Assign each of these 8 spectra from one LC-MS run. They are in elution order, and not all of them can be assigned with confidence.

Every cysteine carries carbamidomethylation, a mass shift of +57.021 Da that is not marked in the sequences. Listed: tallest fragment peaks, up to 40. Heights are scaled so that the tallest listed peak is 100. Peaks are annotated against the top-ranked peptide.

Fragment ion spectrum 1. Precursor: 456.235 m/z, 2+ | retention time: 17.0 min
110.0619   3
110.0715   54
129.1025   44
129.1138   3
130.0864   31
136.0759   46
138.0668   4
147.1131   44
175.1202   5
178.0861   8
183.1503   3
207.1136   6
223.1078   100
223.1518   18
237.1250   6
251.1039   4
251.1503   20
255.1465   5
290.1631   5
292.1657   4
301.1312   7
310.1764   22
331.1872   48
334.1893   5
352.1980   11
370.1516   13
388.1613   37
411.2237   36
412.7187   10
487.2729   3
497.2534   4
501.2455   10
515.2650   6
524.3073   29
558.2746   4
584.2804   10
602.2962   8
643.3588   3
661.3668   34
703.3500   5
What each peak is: imm(H) at 110.0715; y1-18 at 129.1025; y1-17 at 130.0864; imm(Y) at 136.0759; y1 at 147.1131; a2 at 223.1078; b2 at 251.1039; int(HI) at 251.1503; y2-18 at 292.1657; int(YH) at 301.1312; y2 at 310.1764; y5(2+) at 331.1872; int(HIT-18) at 334.1893; int(HIT) at 352.1980; b3-18 at 370.1516; b3 at 388.1613; y3 at 411.2237; y6(2+) at 412.7187; b4 at 501.2455; int(YHIT) at 515.2650; y4 at 524.3073; b5-18 at 584.2804; b5 at 602.2962; y5-18 at 643.3588; y5 at 661.3668
Possible peptides:
* SYHITYK, 0.99

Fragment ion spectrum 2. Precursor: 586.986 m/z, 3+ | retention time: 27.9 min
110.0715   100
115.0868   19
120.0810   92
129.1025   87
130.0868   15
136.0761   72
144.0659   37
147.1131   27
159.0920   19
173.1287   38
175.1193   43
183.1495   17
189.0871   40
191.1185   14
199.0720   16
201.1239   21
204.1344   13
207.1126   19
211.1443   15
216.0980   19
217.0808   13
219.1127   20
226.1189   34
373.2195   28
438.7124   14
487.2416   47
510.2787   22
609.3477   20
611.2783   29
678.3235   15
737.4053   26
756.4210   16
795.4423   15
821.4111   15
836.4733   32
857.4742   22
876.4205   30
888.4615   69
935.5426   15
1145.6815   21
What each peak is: a2 at 173.1287; y1 at 175.1193; b2 at 201.1239; y5 at 678.3235; y7 at 888.4615
Possible peptides:
* LSQLVSDKPLTECIR, 0.70

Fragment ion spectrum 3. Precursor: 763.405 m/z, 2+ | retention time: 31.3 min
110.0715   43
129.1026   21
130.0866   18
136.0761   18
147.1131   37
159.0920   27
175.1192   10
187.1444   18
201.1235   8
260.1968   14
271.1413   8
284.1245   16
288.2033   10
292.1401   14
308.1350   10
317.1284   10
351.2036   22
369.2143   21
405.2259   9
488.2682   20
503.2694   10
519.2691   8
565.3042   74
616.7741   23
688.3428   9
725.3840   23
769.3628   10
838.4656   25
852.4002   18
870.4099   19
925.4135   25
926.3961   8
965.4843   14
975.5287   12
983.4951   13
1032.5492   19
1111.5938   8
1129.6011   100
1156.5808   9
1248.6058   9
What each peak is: imm(H) at 110.0715; y1-18 at 129.1026; y1-17 at 130.0866; imm(Y) at 136.0761; y1 at 147.1131; y2 at 260.1968; b3 at 284.1245; int(PGH) at 292.1401; int(T(-18.01)IPG) at 351.2036; int(IPGH) at 405.2259; y8(2+) at 488.2682; int(PGHLN) at 519.2691; y10(2+) at 565.3042; b7 at 688.3428; y6 at 725.3840; y7 at 838.4656; y8 at 975.5287; y9 at 1032.5492; y10-18 at 1111.5938; y10 at 1129.6011; b12-18 at 1248.6058
Possible peptides:
* EAT(-18.01)IPGHLNSYTIK, 0.55
* E(-18.01)ATIPGHLNSYTIK, 0.30
Same sequence; the site is what is uncertain.

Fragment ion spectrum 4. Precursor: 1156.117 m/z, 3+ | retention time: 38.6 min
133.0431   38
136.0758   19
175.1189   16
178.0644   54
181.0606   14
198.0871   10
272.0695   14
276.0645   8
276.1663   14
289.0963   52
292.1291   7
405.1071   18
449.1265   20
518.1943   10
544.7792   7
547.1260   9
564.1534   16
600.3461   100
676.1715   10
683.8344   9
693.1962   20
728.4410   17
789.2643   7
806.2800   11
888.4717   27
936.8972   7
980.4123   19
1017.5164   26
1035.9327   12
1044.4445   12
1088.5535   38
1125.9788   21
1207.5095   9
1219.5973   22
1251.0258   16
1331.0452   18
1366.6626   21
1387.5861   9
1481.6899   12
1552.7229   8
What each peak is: imm(C(cam)) at 133.0431; b3-18 at 198.0871; y4 at 518.1943
Possible peptides:
* GASAATGIPLESDEDSNDNDNDIEN(+0.98)ENCM(+15.99)HTN, 0.15
* GASAATGIPLESDEDSNDNDN(+0.98)DIENENCM(+15.99)HTN, 0.10
* GASAATGIPLESDEDSNDNDNDIENEN(+0.98)CM(+15.99)HTN, 0.10
* GASAATGIPLESDEDSNDN(+0.98)DNDIENENCM(+15.99)HTN, 0.05

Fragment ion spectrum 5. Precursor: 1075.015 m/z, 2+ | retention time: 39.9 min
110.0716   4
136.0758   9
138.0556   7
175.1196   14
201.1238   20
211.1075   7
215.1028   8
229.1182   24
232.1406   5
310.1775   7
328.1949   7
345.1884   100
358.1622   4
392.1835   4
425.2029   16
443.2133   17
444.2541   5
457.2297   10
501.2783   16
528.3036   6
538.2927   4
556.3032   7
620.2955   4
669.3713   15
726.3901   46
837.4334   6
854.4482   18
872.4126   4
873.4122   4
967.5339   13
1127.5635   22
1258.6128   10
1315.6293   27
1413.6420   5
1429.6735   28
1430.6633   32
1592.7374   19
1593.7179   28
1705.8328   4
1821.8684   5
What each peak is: imm(Y) at 136.0758; y1 at 175.1196; a2 at 201.1238; b2-18 at 211.1075; int(VD) at 215.1028; b2 at 229.1182; y2 at 232.1406; b3-18 at 310.1775; y3 at 345.1884; int(DLY) at 392.1835; b4-18 at 425.2029; b4 at 443.2133; y4 at 444.2541; y5 at 501.2783; a5 at 528.3036; b5-18 at 538.2927; b5 at 556.3032; y7 at 669.3713; y8 at 726.3901; y9-17 at 837.4334; y9 at 854.4482; b8-18 at 872.4126; b8-17 at 873.4122; y10 at 967.5339; y11 at 1127.5635; y12 at 1258.6128; y13 at 1315.6293; y14 at 1429.6735; y15 at 1592.7374; y16 at 1705.8328
Possible peptides:
* EVVDLYNGMCLQGPAGVP(+15.99)GR at M+1, 0.99

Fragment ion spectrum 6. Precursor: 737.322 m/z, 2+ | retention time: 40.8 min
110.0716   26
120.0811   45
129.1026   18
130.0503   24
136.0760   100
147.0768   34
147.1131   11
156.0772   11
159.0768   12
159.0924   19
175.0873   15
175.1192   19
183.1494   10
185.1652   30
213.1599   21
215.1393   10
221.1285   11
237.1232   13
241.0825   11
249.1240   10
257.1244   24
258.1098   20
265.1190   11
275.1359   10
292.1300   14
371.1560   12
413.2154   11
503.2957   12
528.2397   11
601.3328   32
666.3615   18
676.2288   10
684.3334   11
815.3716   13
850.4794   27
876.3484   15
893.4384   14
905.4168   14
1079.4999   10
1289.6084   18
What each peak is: imm(H) at 110.0716; imm(F) at 120.0811; imm(Y) at 136.0760; y1 at 156.0772; a2 at 221.1285; b2 at 249.1240; y6 at 676.2288; y8 at 876.3484
Possible peptides:
* FTYSVTVDGCTSH, 0.60

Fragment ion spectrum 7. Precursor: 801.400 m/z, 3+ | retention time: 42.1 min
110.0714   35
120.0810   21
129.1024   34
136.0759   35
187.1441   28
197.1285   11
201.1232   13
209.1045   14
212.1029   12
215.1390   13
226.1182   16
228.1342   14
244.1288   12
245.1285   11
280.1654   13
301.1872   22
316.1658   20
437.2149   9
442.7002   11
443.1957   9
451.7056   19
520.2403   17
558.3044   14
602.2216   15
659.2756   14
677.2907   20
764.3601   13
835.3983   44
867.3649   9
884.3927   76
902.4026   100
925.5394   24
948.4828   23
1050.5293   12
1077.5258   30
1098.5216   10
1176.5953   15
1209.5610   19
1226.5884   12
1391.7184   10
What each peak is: imm(F) at 120.0810; y1-18 at 129.1024; int(TL-28) at 187.1441; int(TL-18) at 197.1285; int(TL) at 215.1390; b2-18 at 226.1182; int(VQ) at 228.1342; b2 at 244.1288; int(FP) at 245.1285; y3 at 301.1872; int(PFA) at 316.1658; y8(2+) at 442.7002; b4 at 520.2403; y6 at 659.2756; b6 at 764.3601; b7 at 835.3983; y8-17 at 867.3649; y8 at 884.3927; b8 at 948.4828; b9 at 1077.5258; y10 at 1098.5216; b10 at 1176.5953; y11-17 at 1209.5610; y11 at 1226.5884
Possible peptides:
* KDEFPFALEVQTLPQTCD(-18.01)GPK, 0.45
* KDEFPFALEVQTLPQT(-18.01)CDGPK, 0.35
* KDEFPFALEVQT(-18.01)LPQTCDGPK, 0.10
Same sequence; the site is what is uncertain.

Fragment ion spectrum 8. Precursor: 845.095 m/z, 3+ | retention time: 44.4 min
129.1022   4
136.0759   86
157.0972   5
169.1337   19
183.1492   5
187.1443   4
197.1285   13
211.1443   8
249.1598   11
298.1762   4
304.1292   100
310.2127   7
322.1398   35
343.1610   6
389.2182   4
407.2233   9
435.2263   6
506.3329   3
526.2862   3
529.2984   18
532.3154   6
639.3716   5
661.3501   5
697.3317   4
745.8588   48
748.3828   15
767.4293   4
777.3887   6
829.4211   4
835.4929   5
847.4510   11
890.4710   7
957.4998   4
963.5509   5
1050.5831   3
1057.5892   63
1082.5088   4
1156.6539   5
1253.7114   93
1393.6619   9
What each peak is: a2 at 157.0972; y6 at 777.3887; y7 at 890.4710
Possible peptides:
* SPPTNLHLEANPDTGVLTVSWER, 0.50

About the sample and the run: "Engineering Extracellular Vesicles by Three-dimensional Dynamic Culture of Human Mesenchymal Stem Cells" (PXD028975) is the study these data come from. The sample originates from Homo sapiens. The study asks how growing human bone marrow mesenchymal stem cells as 3D aggregates under wave motion changes the yield, cargo and function of their extracellular vesicles compared with standard 2D culture. EV protein cargo from 2D and 3D cultures was profiled by proteomics in triplicate, with each sample split into high-pH fractions. The sample: strain: primary bone marrow mesenchymal stem cells; material: extracellular vesicles from conditioned medium; treatment: 3D dynamic aggregate culture; medium: alpha-MEM with 10% EV-depleted fetal bovine serum; extract: PEG precipitation, S-trap digest, high pH reversed-phase fractionation. Digestion protease: trypsin. The mass spectrometer was Q Exactive HF.